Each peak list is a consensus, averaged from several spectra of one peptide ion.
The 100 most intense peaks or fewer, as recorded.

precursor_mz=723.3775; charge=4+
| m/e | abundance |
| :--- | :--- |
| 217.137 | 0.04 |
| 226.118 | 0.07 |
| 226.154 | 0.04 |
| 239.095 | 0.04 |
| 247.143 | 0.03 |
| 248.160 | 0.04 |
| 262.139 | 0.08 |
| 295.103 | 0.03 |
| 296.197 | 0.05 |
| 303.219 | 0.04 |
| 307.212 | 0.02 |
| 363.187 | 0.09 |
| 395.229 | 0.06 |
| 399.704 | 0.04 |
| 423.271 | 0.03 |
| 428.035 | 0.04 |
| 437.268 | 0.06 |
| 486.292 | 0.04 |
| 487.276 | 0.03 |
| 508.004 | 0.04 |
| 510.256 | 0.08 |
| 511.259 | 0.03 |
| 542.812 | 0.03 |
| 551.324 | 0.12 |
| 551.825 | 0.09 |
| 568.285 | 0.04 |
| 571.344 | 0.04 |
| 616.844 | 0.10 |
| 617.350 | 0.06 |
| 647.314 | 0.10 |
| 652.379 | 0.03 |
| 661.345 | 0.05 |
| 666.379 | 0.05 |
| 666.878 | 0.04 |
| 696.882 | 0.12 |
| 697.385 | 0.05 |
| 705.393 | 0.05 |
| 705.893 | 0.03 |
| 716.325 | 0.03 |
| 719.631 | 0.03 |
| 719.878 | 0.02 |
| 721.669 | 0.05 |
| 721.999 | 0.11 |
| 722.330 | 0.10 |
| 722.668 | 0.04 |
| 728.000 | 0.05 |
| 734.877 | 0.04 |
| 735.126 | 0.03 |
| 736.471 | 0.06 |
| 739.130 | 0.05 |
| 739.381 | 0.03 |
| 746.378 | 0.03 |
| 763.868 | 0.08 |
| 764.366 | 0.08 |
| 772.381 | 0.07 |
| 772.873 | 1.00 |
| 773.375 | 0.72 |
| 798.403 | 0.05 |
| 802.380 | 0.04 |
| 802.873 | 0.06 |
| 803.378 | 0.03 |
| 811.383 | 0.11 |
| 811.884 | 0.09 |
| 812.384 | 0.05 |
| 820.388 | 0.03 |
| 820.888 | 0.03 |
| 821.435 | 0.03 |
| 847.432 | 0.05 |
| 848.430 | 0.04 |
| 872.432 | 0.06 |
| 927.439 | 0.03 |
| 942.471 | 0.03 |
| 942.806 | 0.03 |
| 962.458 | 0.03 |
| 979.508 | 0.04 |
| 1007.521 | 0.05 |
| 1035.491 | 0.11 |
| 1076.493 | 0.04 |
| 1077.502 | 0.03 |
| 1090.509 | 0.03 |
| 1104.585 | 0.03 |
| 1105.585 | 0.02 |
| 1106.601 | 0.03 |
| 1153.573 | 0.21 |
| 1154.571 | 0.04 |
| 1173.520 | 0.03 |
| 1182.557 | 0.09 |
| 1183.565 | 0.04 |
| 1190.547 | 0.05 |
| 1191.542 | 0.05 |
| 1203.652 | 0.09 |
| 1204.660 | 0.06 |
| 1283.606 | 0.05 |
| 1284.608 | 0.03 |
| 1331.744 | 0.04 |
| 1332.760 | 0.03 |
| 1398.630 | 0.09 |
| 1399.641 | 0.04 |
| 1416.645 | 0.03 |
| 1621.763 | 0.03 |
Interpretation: KPVVLQAHLDM[Oxidation]VPQKNNDTVHDFTK
Posterior probability: 95%
Molecular formula: C127H204N36O39S
Monoisotopic mass: 2889.4807 Da
Intensity explained: 20%
Source protein: Cytosol non-specific dipeptidase (pepD, P15288)
Species: Escherichia coli
Peak assignments:
y2 +TK 248.160
y3 +F 395.229
y4 +D 510.256
y5 +H 647.314
y6 +V 746.378
y7 +T 847.432
y8 +D 962.458
y9 +N 1076.493
y10 +N 1190.547
y13++ +PQK 772.381
b2 +KP 226.154
b7 736.471
b8++ +H 437.268
b10++ +LD 551.324
y10-NH3 1173.520
y13-NH3++ 763.868
b3-H2O 307.212
b10-NH3++ 542.812
internal PVV 296.197
y4 13C 511.259
b10++ 13C 551.825
y13-NH3++ 13C 764.366
y7 13C 848.430
y9 13C 1077.502
y10 13C 1191.542

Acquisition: The material is from Escherichia coli. Note that fragmentation was by HCD.